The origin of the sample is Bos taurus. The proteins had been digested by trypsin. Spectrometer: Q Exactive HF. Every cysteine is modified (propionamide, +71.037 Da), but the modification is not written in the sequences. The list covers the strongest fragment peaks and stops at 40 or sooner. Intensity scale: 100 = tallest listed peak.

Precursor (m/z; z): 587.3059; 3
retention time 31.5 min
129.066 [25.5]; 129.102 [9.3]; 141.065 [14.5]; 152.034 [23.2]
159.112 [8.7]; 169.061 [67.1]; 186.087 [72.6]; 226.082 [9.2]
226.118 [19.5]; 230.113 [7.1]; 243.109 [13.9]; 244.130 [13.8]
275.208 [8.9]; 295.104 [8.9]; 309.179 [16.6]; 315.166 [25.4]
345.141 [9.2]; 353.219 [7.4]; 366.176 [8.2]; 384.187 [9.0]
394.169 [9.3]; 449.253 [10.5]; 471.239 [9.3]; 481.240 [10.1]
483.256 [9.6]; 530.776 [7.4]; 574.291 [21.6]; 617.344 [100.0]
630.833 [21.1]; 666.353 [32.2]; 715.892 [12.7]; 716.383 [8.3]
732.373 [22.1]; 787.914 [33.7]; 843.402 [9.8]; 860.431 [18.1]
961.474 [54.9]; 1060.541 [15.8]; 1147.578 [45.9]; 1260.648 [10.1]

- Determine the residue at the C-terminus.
  Lysine, i.e. K.

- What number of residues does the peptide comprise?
  It has 17 residues.

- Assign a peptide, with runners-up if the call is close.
  #1 GQGSVALSVTQDPACKK (99%)

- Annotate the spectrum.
  617.344	y5
186.087	b2
169.061	b2-NH3
961.474	y8
1147.578	y10
787.914	y15^2
666.353	y12^2
315.166	internal GSVA
732.373	y6
574.291	y10^2
630.833	y11^2
226.118	internal GSV-H2O
860.431	y7
309.179	y5^2
1060.541	y9
243.109	b3
244.130	internal GSV
715.892	y13^2
449.253	y3
481.240	y8^2
1260.648	y11
843.402	y7-NH3
129.102	y1-H2O
471.239	internal PACK
345.141	internal TQD
226.082	b3-NH3
275.208	y2
530.776	y9^2
230.113	internal TQ

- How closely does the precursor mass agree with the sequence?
  The calculated m/z equals 587.3051; accordingly, the error equals +1.4 ppm.

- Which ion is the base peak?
  The peak at m/z 617.344 is assigned to y5, which represents the last 5 residues (PACKK), charge 1+.

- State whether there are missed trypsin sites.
  1 skipped, after K16.